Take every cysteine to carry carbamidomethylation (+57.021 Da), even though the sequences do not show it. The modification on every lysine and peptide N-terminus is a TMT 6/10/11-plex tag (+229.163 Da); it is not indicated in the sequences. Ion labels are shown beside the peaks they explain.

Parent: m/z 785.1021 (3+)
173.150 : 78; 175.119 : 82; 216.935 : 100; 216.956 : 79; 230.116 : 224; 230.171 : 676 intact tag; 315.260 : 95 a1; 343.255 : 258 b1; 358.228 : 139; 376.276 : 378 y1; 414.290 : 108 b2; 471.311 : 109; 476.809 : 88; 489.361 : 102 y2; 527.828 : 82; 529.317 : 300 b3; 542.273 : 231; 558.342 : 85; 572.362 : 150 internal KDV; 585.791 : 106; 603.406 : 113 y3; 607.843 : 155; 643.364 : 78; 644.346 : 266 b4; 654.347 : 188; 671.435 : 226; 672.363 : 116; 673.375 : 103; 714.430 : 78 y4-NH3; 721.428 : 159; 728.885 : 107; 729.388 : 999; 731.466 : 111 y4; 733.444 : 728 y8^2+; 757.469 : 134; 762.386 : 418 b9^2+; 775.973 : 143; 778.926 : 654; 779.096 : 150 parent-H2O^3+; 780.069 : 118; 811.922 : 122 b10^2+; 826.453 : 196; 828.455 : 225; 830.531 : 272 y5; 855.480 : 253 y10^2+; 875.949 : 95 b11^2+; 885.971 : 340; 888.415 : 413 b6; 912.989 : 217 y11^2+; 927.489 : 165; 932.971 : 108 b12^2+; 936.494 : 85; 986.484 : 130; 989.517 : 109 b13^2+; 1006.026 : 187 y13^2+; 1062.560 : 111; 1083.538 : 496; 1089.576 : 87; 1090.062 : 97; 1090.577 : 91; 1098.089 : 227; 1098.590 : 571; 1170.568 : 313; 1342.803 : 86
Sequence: LADDEDYKDVQNLK
Certainty: 99%
Alternatives: none close
Elemental formula: C95[13C]12H172N21[15N]3O34
Monoisotopic mass: 2352.2781 Da
Precursor mass error: +2.7 ppm
Share of listed intensity explained: 42%
Backbone bonds with an ion: 10 of 13
Protein's organism: Rattus norvegicus
Precursor neutral mass: 2352.284 Da
Stretches of unproven order: E5-D6, Y7-D9
Apparently also in the isolation window: MKPPAACAGDVVDTVSPCSTVNHLR (4+, m/z 785.91): y1 175.119, y7 826.453, y8 986.484, y9 1083.538, y10 1170.568

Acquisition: The analysed material came from Rattus norvegicus. The study asks how gonadotropin-releasing hormone (GnRH) stimulation changes protein abundance and protein phosphorylation in the rat adenohypophysis, in relation to FSH synthesis and secretion. Male rats received a GnRH analog (gonadorelin) or served as negative controls, three pooled replicates per group. Samples were TMT-labelled, combined, fractionated by high-pH HPLC and analysed for the proteome and an IMAC-enriched phosphoproteome. Sample conditions: material: adenohypophysis; multiplexed conditions: negative control and GnRH (gonadorelin) treated. Peptides were produced with trypsin as the protease. The fragmentation method was HCD, and the measurements were made on Q Exactive HF.